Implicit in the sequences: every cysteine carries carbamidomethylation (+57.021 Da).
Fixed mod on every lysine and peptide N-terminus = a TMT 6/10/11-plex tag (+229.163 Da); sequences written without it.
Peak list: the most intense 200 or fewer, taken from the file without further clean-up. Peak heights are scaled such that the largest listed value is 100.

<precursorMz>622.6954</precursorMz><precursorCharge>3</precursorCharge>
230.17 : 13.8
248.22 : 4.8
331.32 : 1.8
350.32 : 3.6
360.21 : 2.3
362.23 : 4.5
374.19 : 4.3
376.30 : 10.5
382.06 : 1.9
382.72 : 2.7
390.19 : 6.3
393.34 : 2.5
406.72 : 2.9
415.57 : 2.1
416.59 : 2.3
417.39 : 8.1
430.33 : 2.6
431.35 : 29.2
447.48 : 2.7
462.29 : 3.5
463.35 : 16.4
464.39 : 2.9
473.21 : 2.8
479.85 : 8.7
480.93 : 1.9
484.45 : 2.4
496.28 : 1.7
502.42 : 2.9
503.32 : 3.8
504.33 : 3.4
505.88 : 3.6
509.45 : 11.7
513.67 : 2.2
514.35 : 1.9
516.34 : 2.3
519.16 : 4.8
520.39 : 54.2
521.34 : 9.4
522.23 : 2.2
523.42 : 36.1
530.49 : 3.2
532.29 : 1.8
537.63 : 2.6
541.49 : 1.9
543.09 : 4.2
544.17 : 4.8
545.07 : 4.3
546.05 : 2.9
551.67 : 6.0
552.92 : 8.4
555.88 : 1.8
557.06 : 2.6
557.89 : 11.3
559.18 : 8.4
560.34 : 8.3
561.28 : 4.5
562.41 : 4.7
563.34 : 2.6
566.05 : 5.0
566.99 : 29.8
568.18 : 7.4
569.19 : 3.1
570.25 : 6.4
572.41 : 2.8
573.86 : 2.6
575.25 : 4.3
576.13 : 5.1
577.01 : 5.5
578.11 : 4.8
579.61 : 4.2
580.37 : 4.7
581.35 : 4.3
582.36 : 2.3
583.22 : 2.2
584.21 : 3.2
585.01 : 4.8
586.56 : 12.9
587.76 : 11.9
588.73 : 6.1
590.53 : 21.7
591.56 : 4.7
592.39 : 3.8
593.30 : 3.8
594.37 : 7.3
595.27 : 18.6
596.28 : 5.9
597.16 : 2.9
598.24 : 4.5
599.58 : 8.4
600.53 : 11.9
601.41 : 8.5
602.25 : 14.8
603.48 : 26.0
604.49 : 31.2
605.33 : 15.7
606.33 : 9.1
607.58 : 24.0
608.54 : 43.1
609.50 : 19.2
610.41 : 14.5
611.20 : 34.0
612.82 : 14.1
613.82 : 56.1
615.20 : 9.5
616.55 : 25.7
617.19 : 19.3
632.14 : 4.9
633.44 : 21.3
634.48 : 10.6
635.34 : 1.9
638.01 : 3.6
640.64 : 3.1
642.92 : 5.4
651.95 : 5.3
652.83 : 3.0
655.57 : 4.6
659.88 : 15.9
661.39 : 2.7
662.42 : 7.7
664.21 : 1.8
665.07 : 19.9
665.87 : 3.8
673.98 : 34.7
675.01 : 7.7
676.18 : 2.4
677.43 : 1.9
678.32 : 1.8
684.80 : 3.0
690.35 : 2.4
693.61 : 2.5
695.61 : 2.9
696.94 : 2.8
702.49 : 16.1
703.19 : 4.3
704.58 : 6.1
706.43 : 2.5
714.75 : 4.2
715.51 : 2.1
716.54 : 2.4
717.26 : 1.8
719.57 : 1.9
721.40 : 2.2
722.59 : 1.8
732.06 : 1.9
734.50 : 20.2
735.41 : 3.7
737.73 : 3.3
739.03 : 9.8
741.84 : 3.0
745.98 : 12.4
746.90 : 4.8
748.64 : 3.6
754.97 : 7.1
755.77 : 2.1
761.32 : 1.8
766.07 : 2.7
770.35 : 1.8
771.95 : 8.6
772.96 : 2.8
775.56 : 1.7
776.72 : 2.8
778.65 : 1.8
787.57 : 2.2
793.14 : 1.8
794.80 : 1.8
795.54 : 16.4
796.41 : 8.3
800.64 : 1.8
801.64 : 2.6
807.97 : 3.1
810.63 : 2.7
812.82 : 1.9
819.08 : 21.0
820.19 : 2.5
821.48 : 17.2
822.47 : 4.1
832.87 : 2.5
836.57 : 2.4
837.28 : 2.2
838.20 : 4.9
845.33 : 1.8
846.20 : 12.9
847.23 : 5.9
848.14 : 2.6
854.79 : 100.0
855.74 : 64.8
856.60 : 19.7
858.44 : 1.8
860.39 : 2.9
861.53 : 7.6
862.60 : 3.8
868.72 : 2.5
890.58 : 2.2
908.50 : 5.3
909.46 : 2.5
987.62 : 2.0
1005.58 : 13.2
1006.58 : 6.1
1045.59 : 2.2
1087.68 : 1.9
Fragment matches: 376.30 y_1, 390.19 b_1, 431.35 b_3(2+), 463.35 y_2, 464.39 y_2 13C, 479.85 b_4(2+), 520.39 y_3, 521.34 y_3 13C, 523.42 b_5(2+), 557.89 b_6-H2O(2+), 566.99 b_6(2+), 608.54 b_7-H2O(2+), 633.44 y_4, 634.48 y_4 13C, 665.07 b_8-H2O(2+), 673.98 b_8(2+), 702.49 b_9(2+), 734.50 y_5, 735.41 y_5 13C, 739.03 y_10(2+), 745.98 b_10(2+), 821.48 y_6, 822.47 y_6 13C, 861.53 b_3, 862.60 b_3 13C, 1005.58 y_8, 1006.58 y_8 13C, 1045.59 b_5
Assignment: CKNPSSTLGSK (almost certain)
Calculated monoisotopic mass: 1865.0649 Da | Error: -0.3 ppm | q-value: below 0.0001 | From protein: DCN1-like protein 3 (DCUN1D3, Q8IWE4) | Location: 8-18 | Species: Homo sapiens | Stretches of unproven order: K2-N3

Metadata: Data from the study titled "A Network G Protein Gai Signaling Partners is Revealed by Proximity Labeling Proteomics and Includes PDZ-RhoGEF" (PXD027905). Material from Homo sapiens was analysed. Protease for the digest: trypsin. Acquisition details: instrument Orbitrap Fusion, fragmentation CID. MS2 resolution: low (0.5 m/z tolerance).